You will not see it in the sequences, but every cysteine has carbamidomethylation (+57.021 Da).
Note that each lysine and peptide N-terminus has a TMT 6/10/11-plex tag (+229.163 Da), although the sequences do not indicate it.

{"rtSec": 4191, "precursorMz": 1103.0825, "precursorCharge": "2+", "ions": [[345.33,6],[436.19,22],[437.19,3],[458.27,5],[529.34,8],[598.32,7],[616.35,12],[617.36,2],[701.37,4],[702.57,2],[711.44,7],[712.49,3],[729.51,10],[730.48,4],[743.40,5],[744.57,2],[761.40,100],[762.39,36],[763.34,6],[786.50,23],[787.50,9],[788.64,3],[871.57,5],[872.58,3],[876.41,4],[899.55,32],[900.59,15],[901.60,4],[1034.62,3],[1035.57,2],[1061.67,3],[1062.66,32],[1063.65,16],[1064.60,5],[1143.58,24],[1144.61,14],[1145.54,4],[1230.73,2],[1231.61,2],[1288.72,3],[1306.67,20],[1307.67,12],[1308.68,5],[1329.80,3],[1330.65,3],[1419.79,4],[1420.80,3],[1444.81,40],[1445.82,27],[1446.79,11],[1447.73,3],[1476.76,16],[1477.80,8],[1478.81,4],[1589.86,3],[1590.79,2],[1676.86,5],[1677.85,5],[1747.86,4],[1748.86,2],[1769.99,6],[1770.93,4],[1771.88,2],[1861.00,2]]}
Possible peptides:
1. DIASLGIYPAVDPLDSSSR (99%)
Modifications: only the fixed ones; Formula: C94[13C]4H158N23[15N]O33; Calculated mass: 2204.1528 Da; Backbone bonds with an ion: 12 of 18; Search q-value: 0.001; Protein match: ATP synthase subunit beta (PECAL_5P13680, A0A8J2STP4); Precursor neutral mass: 2204.150 Da
Labelled peaks:
y7	761.40
b12	1444.81
y7 isotope	762.39
b8	1062.66
b7	899.55
b12 isotope	1445.82
y11	1143.58
b6	786.50
y4	436.19
y12	1306.67
b8 isotope	1063.65
y14	1476.76
b7 isotope	900.59
y11 isotope	1144.61
y12 isotope	1307.67
b4	616.35
b5	729.51
b6 isotope	787.50
y14 isotope	1477.80
b3	529.34
b5-H2O	711.44
b4-H2O	598.32
b15	1769.99
b1	345.33
y16	1676.86
a7	871.57
y7-H2O	743.40
y16 isotope	1677.85
b2	458.27
y13	1419.79
y8	876.41
b15 isotope	1770.93
b5 isotope	730.48
y17	1747.86
y13 isotope	1420.80
y4 isotope	437.19
b5-H2O isotope	712.49
b11	1329.80
y15	1589.86
a8	1034.62
b11 isotope	1330.65
y12-H2O	1288.72
y17 isotope	1748.86
y15 isotope	1590.79
y7-H2O isotope	744.57
b10	1230.73
y18	1861.00
b4 isotope	617.36
b10 isotope	1231.61

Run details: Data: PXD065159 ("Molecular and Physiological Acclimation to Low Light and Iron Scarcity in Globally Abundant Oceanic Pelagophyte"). This sample is of Pelagomonas calceolata origin. Sample conditions: strain: CCMP1756; material: cells; medium: Aquil synthetic seawater; mixed conditions: iron replete, deplete and resupply at high and low light, day and night, plus pooled reference; fraction: 10. Proteins were proteolysed with trypsin. Acquired on LTQ Orbitrap Velos with CID. MS2 resolution: low (0.5 m/z tolerance).